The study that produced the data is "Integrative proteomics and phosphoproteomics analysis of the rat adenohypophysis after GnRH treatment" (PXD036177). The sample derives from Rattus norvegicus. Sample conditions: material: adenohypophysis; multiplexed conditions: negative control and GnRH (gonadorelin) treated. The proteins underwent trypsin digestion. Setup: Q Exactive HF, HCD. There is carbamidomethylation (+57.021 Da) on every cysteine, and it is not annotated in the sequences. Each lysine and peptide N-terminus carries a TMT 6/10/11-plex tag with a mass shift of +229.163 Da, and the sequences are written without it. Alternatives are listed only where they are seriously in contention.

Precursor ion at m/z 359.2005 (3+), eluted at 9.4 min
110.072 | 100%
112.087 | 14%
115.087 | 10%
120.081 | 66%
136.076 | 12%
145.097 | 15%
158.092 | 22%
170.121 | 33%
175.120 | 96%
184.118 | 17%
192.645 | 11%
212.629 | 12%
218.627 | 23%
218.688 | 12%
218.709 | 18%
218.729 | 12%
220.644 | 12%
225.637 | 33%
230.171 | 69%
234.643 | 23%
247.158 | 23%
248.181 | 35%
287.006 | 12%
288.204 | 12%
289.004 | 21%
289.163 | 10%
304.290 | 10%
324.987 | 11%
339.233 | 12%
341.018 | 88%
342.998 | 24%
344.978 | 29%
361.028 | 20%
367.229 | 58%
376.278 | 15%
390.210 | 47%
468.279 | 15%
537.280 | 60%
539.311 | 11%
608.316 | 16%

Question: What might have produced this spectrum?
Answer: HTAFTNR
Probability: 99%
Other candidates: n/a

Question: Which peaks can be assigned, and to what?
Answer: 110.072 H immonium, 112.087 R-NH3 immonium, 120.081 F immonium, 158.092 y(1)-NH3, 175.120 y(1), 184.118 b(1)(2+), 225.637 b(2)-H2O(2+), 230.171 tag ion, 234.643 b(2)(2+), 289.163 y(2), 339.233 a(1), 367.229 b(1), 390.210 y(3), 468.279 b(2), 537.280 y(4), 539.311 b(3), 608.316 y(5)

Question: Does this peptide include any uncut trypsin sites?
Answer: No missed cleavages.

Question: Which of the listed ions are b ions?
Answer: b1, b2 and b3.

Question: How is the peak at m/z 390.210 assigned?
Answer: m/z 390.210 is labelled y(3), which refers to the last 3 residues (TNR), charge 1+.